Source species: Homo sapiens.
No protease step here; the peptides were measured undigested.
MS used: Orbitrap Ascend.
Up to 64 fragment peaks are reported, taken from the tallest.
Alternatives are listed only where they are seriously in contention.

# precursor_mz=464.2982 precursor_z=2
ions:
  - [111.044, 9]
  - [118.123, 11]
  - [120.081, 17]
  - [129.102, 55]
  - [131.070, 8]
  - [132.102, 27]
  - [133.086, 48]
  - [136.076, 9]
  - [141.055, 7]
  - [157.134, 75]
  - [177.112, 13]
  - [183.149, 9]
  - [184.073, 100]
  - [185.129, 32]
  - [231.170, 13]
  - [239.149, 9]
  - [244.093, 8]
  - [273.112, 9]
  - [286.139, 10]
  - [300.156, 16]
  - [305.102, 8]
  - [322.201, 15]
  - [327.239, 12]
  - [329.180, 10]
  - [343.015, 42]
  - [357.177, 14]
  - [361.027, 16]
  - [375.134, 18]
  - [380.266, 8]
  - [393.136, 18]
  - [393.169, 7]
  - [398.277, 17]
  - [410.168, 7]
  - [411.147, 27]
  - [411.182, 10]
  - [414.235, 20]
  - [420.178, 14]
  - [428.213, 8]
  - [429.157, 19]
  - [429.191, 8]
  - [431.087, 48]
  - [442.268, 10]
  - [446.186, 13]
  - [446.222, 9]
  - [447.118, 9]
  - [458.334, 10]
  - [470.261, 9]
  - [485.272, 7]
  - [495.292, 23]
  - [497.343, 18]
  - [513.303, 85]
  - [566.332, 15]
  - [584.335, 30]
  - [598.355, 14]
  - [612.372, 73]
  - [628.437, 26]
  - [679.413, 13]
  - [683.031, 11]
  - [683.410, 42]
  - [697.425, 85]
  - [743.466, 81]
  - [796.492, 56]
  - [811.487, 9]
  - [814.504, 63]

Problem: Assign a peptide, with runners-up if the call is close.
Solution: LADGLKVVL [very strong]

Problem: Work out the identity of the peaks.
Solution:
y_1: 132.102
a_2: 157.134
b_2: 185.129
y_2: 231.170
int. ADG: 244.093
int. DGL: 286.139
b_3: 300.156
int. KVV: 327.239
a_4: 329.180
b_4: 357.177
int. GLKV: 398.277
int. DGLK: 414.235
a_5: 442.268
y_4: 458.334
b_5: 470.261
b_6: 598.355
y_6: 628.437
b_7-H2O: 679.413
b_7: 697.425
y_7: 743.466
b_8: 796.492
y_8: 814.504

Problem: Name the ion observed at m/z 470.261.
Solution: It is b_5 at m/z 470.261: the first 5 residues (LADGL), charge 1+.